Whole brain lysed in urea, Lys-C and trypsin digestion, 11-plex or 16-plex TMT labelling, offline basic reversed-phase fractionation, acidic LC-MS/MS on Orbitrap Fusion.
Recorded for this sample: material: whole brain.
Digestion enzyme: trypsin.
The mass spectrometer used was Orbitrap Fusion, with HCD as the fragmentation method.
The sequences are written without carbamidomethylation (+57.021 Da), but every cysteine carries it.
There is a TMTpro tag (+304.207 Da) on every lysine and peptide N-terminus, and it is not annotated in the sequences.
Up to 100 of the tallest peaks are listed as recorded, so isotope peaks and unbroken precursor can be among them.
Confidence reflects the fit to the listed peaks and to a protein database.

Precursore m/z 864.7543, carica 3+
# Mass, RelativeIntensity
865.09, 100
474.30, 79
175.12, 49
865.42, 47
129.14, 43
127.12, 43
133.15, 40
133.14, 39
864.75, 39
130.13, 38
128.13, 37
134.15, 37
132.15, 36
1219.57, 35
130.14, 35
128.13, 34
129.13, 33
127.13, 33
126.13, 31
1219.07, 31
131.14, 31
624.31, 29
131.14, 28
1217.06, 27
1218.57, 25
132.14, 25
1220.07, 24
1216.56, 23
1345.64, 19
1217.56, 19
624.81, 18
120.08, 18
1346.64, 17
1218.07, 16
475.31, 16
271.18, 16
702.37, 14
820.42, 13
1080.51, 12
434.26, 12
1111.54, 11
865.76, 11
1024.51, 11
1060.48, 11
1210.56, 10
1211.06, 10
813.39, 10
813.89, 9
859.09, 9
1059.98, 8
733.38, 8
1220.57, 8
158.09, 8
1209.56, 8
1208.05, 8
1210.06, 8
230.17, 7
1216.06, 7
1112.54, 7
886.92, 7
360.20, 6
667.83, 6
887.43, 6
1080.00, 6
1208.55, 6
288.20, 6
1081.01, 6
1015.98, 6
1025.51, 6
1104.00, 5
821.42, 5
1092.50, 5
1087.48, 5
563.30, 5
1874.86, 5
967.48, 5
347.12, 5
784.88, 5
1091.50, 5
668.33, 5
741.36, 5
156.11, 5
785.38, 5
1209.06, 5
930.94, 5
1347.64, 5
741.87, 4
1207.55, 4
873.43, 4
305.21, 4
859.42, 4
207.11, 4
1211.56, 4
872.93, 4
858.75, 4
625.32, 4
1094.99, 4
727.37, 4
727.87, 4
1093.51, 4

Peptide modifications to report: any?
No modifications to list.

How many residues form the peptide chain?
21 residues.

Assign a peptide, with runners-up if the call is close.
* EERPTQSDSFSGFSGSDSVLR	0.99

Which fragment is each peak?
imm(F) 120.08, reporter ion 126.13, reporter ion 127.12, reporter ion 127.13, reporter ion 128.13, reporter ion 128.13, reporter ion 129.13, reporter ion 129.14, reporter ion 130.13, reporter ion 130.14, reporter ion 131.14, reporter ion 131.14, reporter ion 132.14, reporter ion 132.15, reporter ion 133.14, reporter ion 133.15, reporter ion 134.15, y1-NH3 158.09, y1 175.12, y2-NH3 271.18, y2 288.20, cleaved tag 305.21, internal SGSD 347.12, b3++ 360.20, b1 434.26, y4 474.30, y4 13C 475.31, b2 563.30, b8++ 624.31, b8++ 13C 624.81, b8++ 13C2 625.32, b9++ 667.83, b9++ 13C 668.33, b3-NH3 702.37, y7 733.38, b10++ 741.36, b10++ 13C 741.87, b11++ 784.88, b11++ 13C 785.38, b12++ 813.39, b12++ 13C 813.89, y8 820.42, y8 13C 821.42, p-H2O+++ 858.75, p-NH3+++ 859.09, p-NH3+++ 13C 859.42, p+++ 864.75, p+++ 13C 865.09, p+++ 13C2 865.42, p+++ 13C3 865.76, b13++ 886.92, b13++ 13C 887.43, y9 967.48, y10 1024.51, y10 13C 1025.51, b17++ 1059.98, b17++ 13C 1060.48, y20++ 1080.00, y20++ 13C 1080.51, y20++ 13C2 1081.01, y11 1111.54, y11 13C 1112.54, y13 1345.64, y13 13C 1346.64, y13 13C2 1347.64

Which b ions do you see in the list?
b1, b2, b3, b8, b9, b10, b11, b12, b13 and b17.

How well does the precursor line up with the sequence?
The m/z calculates to 864.7548, so the error is -0.5 ppm.